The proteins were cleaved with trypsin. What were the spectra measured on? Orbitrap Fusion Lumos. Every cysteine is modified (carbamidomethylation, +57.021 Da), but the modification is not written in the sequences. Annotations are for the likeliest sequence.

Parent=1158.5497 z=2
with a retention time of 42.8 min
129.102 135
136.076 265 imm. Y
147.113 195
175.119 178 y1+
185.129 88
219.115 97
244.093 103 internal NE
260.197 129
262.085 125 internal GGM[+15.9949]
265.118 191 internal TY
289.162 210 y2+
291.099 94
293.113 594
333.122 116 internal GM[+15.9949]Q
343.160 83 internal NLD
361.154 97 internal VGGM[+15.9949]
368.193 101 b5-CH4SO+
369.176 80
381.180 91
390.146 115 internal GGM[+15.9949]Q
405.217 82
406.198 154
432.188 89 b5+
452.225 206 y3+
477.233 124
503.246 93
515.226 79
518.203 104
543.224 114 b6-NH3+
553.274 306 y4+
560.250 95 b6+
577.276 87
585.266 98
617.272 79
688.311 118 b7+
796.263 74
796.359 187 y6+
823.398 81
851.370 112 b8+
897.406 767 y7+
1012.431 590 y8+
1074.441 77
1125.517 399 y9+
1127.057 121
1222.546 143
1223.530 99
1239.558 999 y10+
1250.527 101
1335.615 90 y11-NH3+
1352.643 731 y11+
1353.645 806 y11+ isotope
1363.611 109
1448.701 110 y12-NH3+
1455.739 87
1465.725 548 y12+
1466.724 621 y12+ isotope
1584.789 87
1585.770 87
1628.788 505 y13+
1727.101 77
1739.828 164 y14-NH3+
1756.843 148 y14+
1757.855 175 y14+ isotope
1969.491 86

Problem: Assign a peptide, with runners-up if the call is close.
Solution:
* AVGGM[+15.9949]QQYLLNLDTNETYNR (0.99)

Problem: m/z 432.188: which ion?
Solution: m/z 432.188 is identified as b5+, representing the first 5 residues (AVGGM), charge 1+.

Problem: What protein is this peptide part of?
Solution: 1-deoxy-D-xylulose-5-phosphate synthase (dxs, A0A2A6EHL3), residues 188 to 207.

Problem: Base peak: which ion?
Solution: That peak, m/z 1239.558, is y10+: the last 10 residues (NLDTNETYNR), charge 1+.